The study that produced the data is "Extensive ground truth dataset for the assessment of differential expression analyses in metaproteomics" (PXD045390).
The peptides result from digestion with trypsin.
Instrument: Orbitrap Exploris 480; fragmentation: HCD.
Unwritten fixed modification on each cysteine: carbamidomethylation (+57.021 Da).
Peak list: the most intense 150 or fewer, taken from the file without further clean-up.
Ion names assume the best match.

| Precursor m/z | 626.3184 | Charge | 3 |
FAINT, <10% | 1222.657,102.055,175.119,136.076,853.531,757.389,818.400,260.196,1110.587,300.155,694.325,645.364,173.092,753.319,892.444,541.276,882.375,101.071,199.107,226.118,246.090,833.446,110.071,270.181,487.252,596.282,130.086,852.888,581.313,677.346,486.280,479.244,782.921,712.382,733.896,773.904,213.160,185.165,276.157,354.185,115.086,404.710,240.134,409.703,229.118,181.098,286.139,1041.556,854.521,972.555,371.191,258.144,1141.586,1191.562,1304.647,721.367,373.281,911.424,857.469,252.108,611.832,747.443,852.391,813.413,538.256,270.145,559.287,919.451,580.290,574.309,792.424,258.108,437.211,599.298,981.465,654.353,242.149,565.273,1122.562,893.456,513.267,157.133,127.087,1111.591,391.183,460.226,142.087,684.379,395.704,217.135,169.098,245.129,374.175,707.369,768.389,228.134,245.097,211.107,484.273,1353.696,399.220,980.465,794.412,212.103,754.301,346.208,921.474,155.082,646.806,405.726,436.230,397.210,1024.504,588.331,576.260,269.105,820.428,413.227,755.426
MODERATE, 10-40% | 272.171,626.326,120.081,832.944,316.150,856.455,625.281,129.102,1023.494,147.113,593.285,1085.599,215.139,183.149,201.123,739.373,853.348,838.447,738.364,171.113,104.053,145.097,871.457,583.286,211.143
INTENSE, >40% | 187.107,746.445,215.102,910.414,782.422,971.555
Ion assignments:
147.113 → y1
346.208 → y3
574.309 → y5
645.364 → y6
792.424 → y7
921.474 → y8
583.286 → y10 2+
229.118 → b2
599.298 → b5
712.382 → b6
129.102 → y1-H2O
130.086 → y1-NH3
258.144 → y2-NH3
211.107 → b2-H2O
102.055 → a1
201.123 → a2
101.071 → immonium Q
104.053 → immonium M
120.081 → immonium F
Proposed peptides:
1. EVLQELPM[+15.9949]EFAVEAQK: highly likely, 90%
Elemental formula: C83H133N19O28S
Theoretical neutral mass: 1875.9288 Da
Matched intensity: 12%
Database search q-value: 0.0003
Likely also present: EKGPFPTVLGDISFDEK, 3+, precursor 626.99. Ions: y2 276.157, y3 391.183, b5 559.287, y5 625.281, y6 738.364, b7 757.389, b8 856.455, y8 910.414, y9 1023.494, y10 1122.562, b11 1141.586